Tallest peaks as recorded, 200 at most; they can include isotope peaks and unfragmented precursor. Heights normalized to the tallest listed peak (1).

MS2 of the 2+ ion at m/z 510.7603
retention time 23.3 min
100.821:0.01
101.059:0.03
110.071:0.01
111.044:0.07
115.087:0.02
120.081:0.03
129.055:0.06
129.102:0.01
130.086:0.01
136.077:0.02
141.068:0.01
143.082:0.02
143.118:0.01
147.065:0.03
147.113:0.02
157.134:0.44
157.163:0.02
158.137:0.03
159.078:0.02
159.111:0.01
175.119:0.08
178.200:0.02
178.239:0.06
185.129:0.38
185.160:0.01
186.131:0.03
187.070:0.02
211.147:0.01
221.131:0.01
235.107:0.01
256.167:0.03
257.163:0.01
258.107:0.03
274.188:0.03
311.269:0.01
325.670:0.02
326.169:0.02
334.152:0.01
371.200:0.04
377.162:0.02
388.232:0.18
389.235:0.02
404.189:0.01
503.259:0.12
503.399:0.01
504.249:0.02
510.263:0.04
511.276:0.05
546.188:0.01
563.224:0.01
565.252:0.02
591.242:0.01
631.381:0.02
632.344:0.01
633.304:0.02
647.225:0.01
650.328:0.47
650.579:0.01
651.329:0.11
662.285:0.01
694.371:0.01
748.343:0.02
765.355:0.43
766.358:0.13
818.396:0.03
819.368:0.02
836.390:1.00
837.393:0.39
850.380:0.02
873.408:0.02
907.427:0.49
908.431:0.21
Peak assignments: 175.119 is y(1) +R; 274.188 is y(2) +V; 388.232 is y(3) +N; 503.259 is y(4) +D; 650.328 is y(5) +F; 325.670 is y(5) 2+; 765.355 is y(6) +D; 836.390 is y(7) +A; 907.427 is y(8) +A; 185.129 is b(2) +LA; 256.167 is b(3) +A; 257.163 is y(2)-NH3; 633.304 is y(5)-NH3; 819.368 is y(7)-NH3; 157.134 is a(2); 115.087 is int AA-CO; 143.082 is int AA; 258.107 is int AAD; 120.081 is imm. F; 158.137 is a(2) isotope; 186.131 is b(2) isotope; 389.235 is y(3) isotope; 651.329 is y(5) isotope; 766.358 is y(6) isotope; 837.393 is y(7) isotope; 908.431 is y(8) isotope
Peptide: LAADFDNVR
Confidence: 99%
Modifications: none | Monoisotopic mass: 1019.5036 Da | Matched intensity: 83% | Bonds covered: 8 of 8 | Source protein: Uncharacterized protein (I4F81_010214, A0ACC3CCK7) | Position in protein: 224-232 | Precursor neutral mass: 1019.506 Da

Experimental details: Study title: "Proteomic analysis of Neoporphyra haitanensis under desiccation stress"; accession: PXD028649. The biological material was derived from Pyropia haitanensis. Conditions of this sample: material: thalli; treatment: desiccation to 5% relative water content. The peptides result from digestion with trypsin. Acquisition details: instrument Orbitrap Fusion Lumos, fragmentation HCD.